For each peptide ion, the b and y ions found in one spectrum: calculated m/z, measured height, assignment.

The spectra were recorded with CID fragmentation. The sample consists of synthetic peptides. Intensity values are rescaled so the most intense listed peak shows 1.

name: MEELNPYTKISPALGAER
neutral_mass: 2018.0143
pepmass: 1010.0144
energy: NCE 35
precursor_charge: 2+
mass_to_charge: [304.162, 375.199, 390.133, 432.220, 457.259, 503.217, 521.306, 545.304, 571.830, 610.305, 616.341, 617.260, 653.362, 701.888, 702.347, 713.394, 714.313, 737.866, 758.910, 794.408, 800.426, 815.452, 858.437, 877.376, 879.973, 913.510, 922.959, 944.494, 978.424, 1041.605, 1106.519, 1142.653, 1219.603, 1305.716, 1306.635, 1402.769, 1403.688, 1474.725, 1516.812, 1587.809, 1629.896, 1644.830, 1715.867, 1758.938, 1844.910]
I: [0.011, 0.025, 0.076, 0.061, 0.019, 0.040, 0.015, 0.040, 0.018, 0.013, 0.036, 0.070, 0.027, 0.268, 0.268, 0.450, 0.135, 0.011, 0.182, 0.028, 0.859, 0.170, 0.021, 0.053, 0.268, 0.563, 0.030, 0.109, 0.700, 0.376, 0.061, 0.238, 0.254, 0.066, 0.192, 1.000, 0.678, 0.020, 0.136, 0.040, 0.018, 0.013, 0.021, 0.011, 0.054]
label: ["y2", "y3", "b3", "y4", "y9^2", "b4", "y10^2", "y5", "y11^2", "b10^2", "y6", "b5", "y12^2", "y13^2", "b12^2", "y7", "b6", "b13^2", "y14^2", "b14^2", "y8", "y15^2", "b16^2", "b7", "y16^2", "y9", "b17^2", "y17^2", "b8", "y10", "b9", "y11", "b10", "y12", "b11", "y13", "b12", "b13", "y14", "b14", "y15", "b15", "b16", "y16", "b17"]

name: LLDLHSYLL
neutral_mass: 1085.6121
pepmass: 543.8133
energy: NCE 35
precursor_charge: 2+
mass_to_charge: [227.175, 245.186, 340.192, 342.202, 373.216, 408.249, 421.724, 430.729, 455.286, 478.266, 487.271, 495.281, 592.345, 632.340, 679.377, 745.424, 842.441, 860.451, 955.525, 973.535]
I: [0.118, 0.162, 0.003, 0.048, 0.002, 0.078, 0.125, 0.005, 0.086, 0.415, 0.033, 0.034, 0.086, 0.038, 0.026, 0.050, 0.728, 0.499, 1.000, 0.044]
label: ["b2", "y2", "b6^2", "b3", "y6^2", "y3", "b7^2", "y7^2", "b4", "b8^2", "y8^2", "y4", "b5", "y5", "b6", "y6", "b7", "y7", "b8", "y8"]

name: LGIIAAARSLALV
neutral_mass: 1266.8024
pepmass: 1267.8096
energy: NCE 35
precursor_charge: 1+
mass_to_charge: [397.281, 468.318, 539.355, 610.392, 658.425, 729.462, 766.493, 800.499, 853.525, 871.536, 966.609, 984.620, 1037.647, 1097.704, 1150.731, 1154.726]
I: [0.011, 0.010, 0.043, 0.092, 0.044, 0.054, 0.387, 0.065, 0.095, 0.111, 0.086, 0.079, 0.416, 0.060, 1.000, 0.052]
label: ["b4", "b5", "b6", "b7", "y6", "y7", "b8", "y8", "b9", "y9", "b10", "y10", "b11", "y11", "b12", "y12"]

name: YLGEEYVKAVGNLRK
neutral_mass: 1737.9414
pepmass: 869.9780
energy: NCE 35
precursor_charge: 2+
mass_to_charge: [277.155, 303.214, 334.176, 379.238, 416.298, 443.285, 463.219, 491.748, 492.819, 527.266, 530.341, 574.351, 587.362, 592.261, 605.311, 638.872, 662.333, 686.431, 703.394, 718.875, 731.904, 755.325, 757.468, 788.446, 796.925, 854.393, 885.563, 982.488, 984.631, 1053.525, 1147.695, 1152.594, 1209.615, 1276.737, 1323.658, 1405.780, 1436.742, 1462.801, 1575.885, 1592.843]
I: [0.027, 0.016, 0.016, 0.016, 0.035, 0.013, 0.052, 0.006, 0.016, 0.012, 0.041, 0.139, 0.503, 0.058, 0.009, 0.161, 0.029, 0.406, 0.050, 0.025, 0.476, 0.131, 1.000, 0.157, 0.487, 0.232, 0.653, 0.086, 0.416, 0.265, 0.380, 0.401, 0.028, 0.212, 0.032, 0.019, 0.034, 0.155, 0.004, 0.020]
label: ["b2", "y2", "b3", "y7^2", "y3", "y8^2", "b4", "b8^2", "y9^2", "b9^2", "y4", "y10^2", "y5", "b5", "b11^2", "y11^2", "b12^2", "y6", "y12^2", "b13^2", "y13^2", "b6", "y7", "y14^2", "b14^2", "b7", "y8", "b8", "y9", "b9", "y10", "b10", "b11", "y11", "b12", "y12", "b13", "y13", "y14", "b14"]

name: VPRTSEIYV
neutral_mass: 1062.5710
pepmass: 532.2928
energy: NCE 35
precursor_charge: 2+
mass_to_charge: [197.128, 271.158, 281.150, 353.230, 392.222, 394.234, 434.232, 454.277, 473.753, 482.759, 523.276, 541.309, 610.308, 670.352, 711.356, 783.436, 867.457, 946.499, 964.510]
I: [0.004, 0.005, 0.352, 0.028, 0.042, 0.018, 0.009, 0.020, 1.000, 0.110, 0.239, 0.010, 0.001, 0.080, 0.013, 0.705, 0.007, 0.193, 0.010]
label: ["b2", "b5^2", "y2", "b3", "b7^2", "y3", "y7^2", "b4", "b8^2", "y8^2", "y4", "b5", "y5", "b6", "y6", "b7", "y7", "b8", "y8"]

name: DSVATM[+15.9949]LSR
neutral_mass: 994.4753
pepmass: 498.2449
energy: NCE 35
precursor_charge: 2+
mass_to_charge: [175.119, 203.066, 262.151, 302.135, 312.163, 347.681, 373.172, 375.235, 397.215, 440.731, 474.219, 522.270, 621.255, 623.318, 694.355, 734.339, 793.424, 821.371]
I: [0.101, 0.048, 0.274, 0.198, 0.008, 0.024, 0.258, 0.127, 0.360, 0.025, 0.084, 0.146, 0.061, 0.533, 1.000, 0.189, 0.124, 0.096]
label: ["y1", "b2", "y2", "b3", "y5^2", "y6^2", "b4", "y3", "y7^2", "y8^2", "b5", "y4", "b6", "y5", "y6", "b7", "y7", "b8"]

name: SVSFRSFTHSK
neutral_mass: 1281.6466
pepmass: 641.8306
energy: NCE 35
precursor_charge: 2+
mass_to_charge: [187.108, 234.145, 274.140, 289.158, 310.164, 371.204, 406.208, 421.208, 472.251, 505.264, 525.262, 548.780, 568.778, 598.315, 619.320, 664.341, 706.352, 811.410, 862.453, 912.457, 1009.521, 1049.516, 1096.553, 1136.548, 1195.622]
I: [0.015, 0.158, 0.023, 0.012, 0.015, 0.075, 0.002, 0.014, 0.100, 0.054, 0.295, 0.302, 1.000, 0.184, 0.202, 0.025, 0.078, 0.182, 0.035, 0.373, 0.030, 0.549, 0.122, 0.147, 0.009]
label: ["b2", "y2", "b3", "b5^2", "y5^2", "y3", "b7^2", "b4", "y4", "y8^2", "b9^2", "y9^2", "b10^2", "y10^2", "y5", "b6", "y6", "b7", "y7", "b8", "y8", "b9", "y9", "b10", "y10"]

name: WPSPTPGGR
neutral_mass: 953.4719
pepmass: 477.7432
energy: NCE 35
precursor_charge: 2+
mass_to_charge: [175.119, 193.611, 232.140, 244.135, 284.139, 289.162, 292.661, 336.177, 371.171, 384.704, 386.215, 468.224, 487.262, 569.272, 584.315, 666.325, 671.347, 723.346, 768.400, 780.367]
I: [0.009, 0.016, 0.004, 0.025, 0.292, 0.017, 0.074, 0.486, 0.302, 0.422, 0.301, 0.064, 0.063, 0.040, 1.000, 0.007, 0.685, 0.004, 0.316, 0.006]
label: ["y1", "y4^2", "y2", "y5^2", "b2", "y3", "y6^2", "y7^2", "b3", "y8^2", "y4", "b4", "y5", "b5", "y6", "b6", "y7", "b7", "y8", "b8"]

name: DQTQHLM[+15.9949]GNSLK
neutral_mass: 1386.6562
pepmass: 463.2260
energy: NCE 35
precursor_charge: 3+
mass_to_charge: [130.602, 147.113, 174.118, 231.140, 244.093, 259.650, 260.197, 305.633, 333.168, 345.140, 347.229, 362.175, 389.710, 458.239, 461.272, 464.203, 473.199, 518.293, 521.225, 522.269, 564.741, 572.793, 610.258, 621.283, 636.822, 665.329, 723.342, 778.413, 915.472]
I: [0.001, 0.003, 0.001, 0.001, 0.131, 0.001, 0.001, 0.004, 0.003, 0.016, 0.005, 0.008, 0.038, 0.018, 0.001, 0.001, 0.002, 0.015, 0.003, 0.146, 0.020, 1.000, 0.009, 0.002, 0.003, 0.032, 0.002, 0.011, 0.003]
label: ["y2^2", "y1", "y3^2", "y4^2", "b2", "y5^2", "y2", "b5^2", "y6^2", "b3", "y3", "b6^2", "y7^2", "y8^2", "y4", "b8^2", "b4", "y5", "b9^2", "y9^2", "b10^2", "y10^2", "b5", "b11^2", "y11^2", "y6", "b6", "y7", "y8"]

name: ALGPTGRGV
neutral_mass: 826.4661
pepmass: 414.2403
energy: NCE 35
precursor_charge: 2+
mass_to_charge: [118.086, 175.108, 185.128, 242.150, 245.143, 293.669, 322.180, 327.190, 331.209, 339.203, 355.701, 378.722, 388.230, 440.250, 489.278, 497.272, 586.331, 643.352, 653.373, 710.394]
I: [0.001, 0.008, 0.289, 0.103, 0.004, 0.231, 1.000, 0.008, 0.006, 0.010, 0.026, 0.074, 0.058, 0.026, 0.030, 0.005, 0.176, 0.854, 0.018, 0.007]
label: ["y1", "y2", "b2", "b3", "y5^2", "y6^2", "y7^2", "b7^2", "y3", "b4", "b8^2", "y8^2", "y4", "b5", "y5", "b6", "y6", "y7", "b7", "b8"]

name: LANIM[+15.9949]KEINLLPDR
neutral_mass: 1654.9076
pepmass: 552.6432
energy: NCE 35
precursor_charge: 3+
mass_to_charge: [175.119, 185.128, 194.103, 250.645, 290.146, 299.171, 307.187, 344.197, 364.208, 387.199, 408.718, 412.255, 420.751, 465.260, 485.272, 500.283, 522.281, 549.319, 559.291, 578.823, 613.367, 622.837, 635.365, 679.379, 683.892, 687.386, 727.410, 736.401, 741.405, 771.919, 816.428, 840.494, 929.512, 969.536, 1043.555, 1097.631, 1156.639, 1269.724]
I: [0.042, 0.071, 0.013, 0.006, 0.007, 0.060, 0.021, 0.002, 0.057, 1.000, 0.057, 0.065, 0.033, 0.168, 0.082, 0.401, 0.316, 0.005, 0.054, 0.679, 0.215, 0.161, 0.378, 0.157, 0.021, 0.041, 0.304, 0.781, 0.021, 0.177, 0.112, 0.016, 0.078, 0.001, 0.050, 0.001, 0.017, 0.012]
label: ["y1", "b2", "y3^2", "y4^2", "y2", "b3", "y5^2", "b6^2", "y6^2", "y3", "b7^2", "b4", "y7^2", "b8^2", "y8^2", "y4", "b9^2", "y9^2", "b5", "b10^2", "y5", "y10^2", "b11^2", "y11^2", "b12^2", "b6", "y6", "y12^2", "b13^2", "y13^2", "b7", "y7", "b8", "y8", "b9", "y9", "b10", "b11"]

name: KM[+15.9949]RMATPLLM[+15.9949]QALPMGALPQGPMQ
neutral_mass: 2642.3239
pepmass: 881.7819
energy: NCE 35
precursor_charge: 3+
mass_to_charge: [276.138, 278.117, 317.662, 368.186, 375.170, 432.191, 432.239, 473.254, 529.796, 560.250, 563.279, 603.314, 634.316, 657.302, 667.343, 702.862, 735.364, 759.404, 770.387, 807.930, 841.424, 873.450, 898.445, 901.961, 937.480, 945.501, 994.022, 1029.486, 1042.548, 1106.577, 1126.538, 1135.088, 1183.614, 1184.604, 1205.620, 1239.622, 1249.135, 1258.122, 1310.660, 1333.679, 1404.716, 1438.718, 1517.800, 1585.754, 1614.853, 1698.838, 1908.974]
I: [0.005, 0.006, 0.001, 0.006, 0.034, 0.055, 0.055, 0.021, 0.022, 0.035, 0.017, 0.029, 0.018, 0.405, 0.025, 0.079, 0.061, 0.502, 0.075, 0.061, 0.047, 0.037, 0.017, 0.018, 0.078, 0.020, 1.000, 0.030, 0.040, 0.321, 0.325, 0.317, 0.035, 0.053, 0.021, 0.052, 0.319, 0.014, 0.010, 0.008, 0.005, 0.011, 0.006, 0.012, 0.001, 0.007, 0.001]
label: ["b2", "y2", "b5^2", "b6^2", "y3", "y4", "b3", "b8^2", "b9^2", "y5", "b4", "b10^2", "b5", "y6", "b11^2", "b12^2", "b6", "b13^2", "y7", "b14^2", "y8", "b15^2", "y9", "b16^2", "b17^2", "b8", "b18^2", "y10", "b19^2", "b20^2", "y11", "b21^2", "b22^2", "y22^2", "b10", "y12", "b23^2", "y23^2", "y13", "b11", "b12", "y14", "b13", "y15", "b14", "y16", "y18"]

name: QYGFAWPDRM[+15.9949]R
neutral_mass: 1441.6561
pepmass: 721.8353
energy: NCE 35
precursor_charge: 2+
mass_to_charge: [292.129, 322.154, 345.671, 349.151, 474.229, 478.255, 496.219, 547.764, 561.262, 567.256, 576.274, 593.282, 634.779, 657.806, 690.335, 753.336, 850.388, 876.414, 947.452, 965.415, 1094.520, 1121.516, 1151.542, 1268.552, 1314.605]
I: [0.002, 0.007, 0.001, 0.003, 0.001, 0.051, 0.002, 0.003, 0.002, 0.005, 0.013, 0.004, 0.004, 0.013, 1.000, 0.014, 0.001, 0.003, 0.016, 0.028, 0.001, 0.004, 0.001, 0.005, 0.001]
label: ["b2", "y2", "y5^2", "b3", "y7^2", "y3", "b4", "y8^2", "b9^2", "b5", "y9^2", "y4", "b10^2", "y10^2", "y5", "b6", "b7", "y6", "y7", "b8", "y8", "b9", "y9", "b10", "y10"]